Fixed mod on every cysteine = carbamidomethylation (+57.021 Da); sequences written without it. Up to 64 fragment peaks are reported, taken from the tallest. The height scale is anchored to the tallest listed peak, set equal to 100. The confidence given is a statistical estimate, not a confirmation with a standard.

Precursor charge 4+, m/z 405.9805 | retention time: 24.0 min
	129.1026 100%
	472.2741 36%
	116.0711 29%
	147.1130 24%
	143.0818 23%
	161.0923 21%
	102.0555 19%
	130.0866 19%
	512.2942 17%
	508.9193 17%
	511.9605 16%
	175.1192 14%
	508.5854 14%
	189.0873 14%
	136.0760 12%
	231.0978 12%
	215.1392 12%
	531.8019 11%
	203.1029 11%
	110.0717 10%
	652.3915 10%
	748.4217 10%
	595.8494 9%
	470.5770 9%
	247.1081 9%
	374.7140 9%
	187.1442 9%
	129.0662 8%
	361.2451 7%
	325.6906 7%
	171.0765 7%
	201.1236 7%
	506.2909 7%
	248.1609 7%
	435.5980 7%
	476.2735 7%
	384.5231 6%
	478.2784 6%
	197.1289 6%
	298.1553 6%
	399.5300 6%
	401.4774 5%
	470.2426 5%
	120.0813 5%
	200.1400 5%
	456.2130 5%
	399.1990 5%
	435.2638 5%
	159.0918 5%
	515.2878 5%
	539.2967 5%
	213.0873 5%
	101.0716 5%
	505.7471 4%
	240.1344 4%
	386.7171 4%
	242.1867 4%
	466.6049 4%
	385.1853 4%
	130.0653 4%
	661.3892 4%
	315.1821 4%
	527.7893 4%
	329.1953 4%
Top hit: STEIKWKSGKDLTK
Estimated probability: 0.99
Mods: none
Calculated mass: 1619.8883 Da
Precursor mass error: +2.8 ppm
Bond coverage: 11 of 13
Protein: Protein SET (SET, Q01105)
Observed mass: 1619.893 Da
Order taken from the database: W6-K7, G9-K10
Annotation: y1-H2O (129.10); internal TEIK (472.27); y2-NH3++ (116.07); y1 (147.11); a2 (161.09); immonium E (102.06); y1-NH3 (130.09); y13+++ iso1 (512.29); y13+++ (511.96); b2 (189.09); y9++ (531.80); y11++ (652.39); y7 (748.42); y10++ (595.85); y7++ (374.71); y3 (361.25); b2-H2O (171.08); y2 (248.16); y11+++ iso1 (435.60); y4 (476.27); y12+++ (478.28); prec-H2O++++ (401.48); y11+++ (435.26); immonium W (159.09); y6 (661.39)

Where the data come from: The sample analysed here came from Homo sapiens. Proteins were proteolysed with trypsin. How were the ions fragmented? By HCD.